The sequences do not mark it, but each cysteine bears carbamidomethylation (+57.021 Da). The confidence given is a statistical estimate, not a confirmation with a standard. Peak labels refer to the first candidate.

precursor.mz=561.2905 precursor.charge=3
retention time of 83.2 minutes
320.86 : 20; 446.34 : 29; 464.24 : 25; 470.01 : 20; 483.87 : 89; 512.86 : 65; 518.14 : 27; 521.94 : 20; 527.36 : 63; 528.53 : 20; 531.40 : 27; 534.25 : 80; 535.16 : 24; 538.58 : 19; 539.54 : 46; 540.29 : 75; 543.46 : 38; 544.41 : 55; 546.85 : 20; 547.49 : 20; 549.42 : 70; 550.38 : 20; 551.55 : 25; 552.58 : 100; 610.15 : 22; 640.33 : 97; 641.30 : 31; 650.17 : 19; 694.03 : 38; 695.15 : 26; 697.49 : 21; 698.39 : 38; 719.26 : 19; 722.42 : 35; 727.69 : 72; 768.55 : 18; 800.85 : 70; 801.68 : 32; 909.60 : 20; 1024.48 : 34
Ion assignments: 464.24 y4, 698.39 y6 +YA, 521.94 y10^2, 527.36 b4, 640.33 b5 +I, 320.86 b5^2, 697.49 b6 +G, 610.15 b11^2, 768.55 b14^2 +GEM, 446.34 y4-H2O, 694.03 b13-H2O^2, 528.53 b4 isotope, 641.30 b5 isotope
Suggested sequence: [+43.0058]-RTILIGGTEYAGEMK
How sure: 80%
Could also be: anything else 20%
Measured neutral mass: 1680.850 Da

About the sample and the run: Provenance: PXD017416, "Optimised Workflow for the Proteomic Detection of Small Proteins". This sample is of Bacillus subtilis subsp. subtilis str. 168 origin. Conditions of this sample: strain: 168 trp+; material: cells; extract: Lys-C digest; method: LTQ Orbitrap Elite, CID. Which fragmentation method? CID. Fragment tolerance: 0.5 m/z.